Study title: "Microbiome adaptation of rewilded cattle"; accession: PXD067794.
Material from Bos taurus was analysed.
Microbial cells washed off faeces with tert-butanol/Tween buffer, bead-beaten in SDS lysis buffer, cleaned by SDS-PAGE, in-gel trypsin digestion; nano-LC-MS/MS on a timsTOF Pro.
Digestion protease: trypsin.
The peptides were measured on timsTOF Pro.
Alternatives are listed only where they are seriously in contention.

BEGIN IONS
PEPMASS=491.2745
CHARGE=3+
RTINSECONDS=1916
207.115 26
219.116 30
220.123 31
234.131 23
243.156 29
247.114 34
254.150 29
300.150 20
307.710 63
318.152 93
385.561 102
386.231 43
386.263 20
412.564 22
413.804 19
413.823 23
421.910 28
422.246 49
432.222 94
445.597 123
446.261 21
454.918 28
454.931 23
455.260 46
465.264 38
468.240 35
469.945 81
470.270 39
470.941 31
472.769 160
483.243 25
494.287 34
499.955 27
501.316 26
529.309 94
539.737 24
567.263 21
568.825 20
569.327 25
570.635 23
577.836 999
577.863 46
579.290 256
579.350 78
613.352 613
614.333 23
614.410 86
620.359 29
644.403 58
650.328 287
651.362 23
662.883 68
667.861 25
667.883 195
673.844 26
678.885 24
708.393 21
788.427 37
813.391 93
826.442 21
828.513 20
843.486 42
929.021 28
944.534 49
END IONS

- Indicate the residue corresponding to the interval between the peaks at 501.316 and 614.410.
  Observed 113.094, residue mass 113.084, matched to leucine or isoleucine (L/I).

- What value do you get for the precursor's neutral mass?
  By the relation M = (m/z − 1.00728) × 3, M is 1470.802 Da.

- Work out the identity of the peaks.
  501.32 y4 | 614.41 y5 +I | 307.71 y5(2+) | 843.49 y8 +GGD | 422.25 y8(2+) | 944.53 y9 +T | 472.77 y9(2+) | 529.31 y10(2+) +I | 577.84 y11(2+) +P | 385.56 y11(3+) | 613.35 y12(2+) +A | 662.88 y13(2+) +V | 247.11 b2 +M(+15.99)V | 318.15 b3 +A | 826.44 y8-17 | 568.83 y11-18(2+) | 569.33 y11-17(2+) | 254.15 b3-64 | 219.12 a2 | 469.95 precursor-64(3+)

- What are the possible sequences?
  1. M(+15.99)VAPITGGDIGIRR (confidence 99%)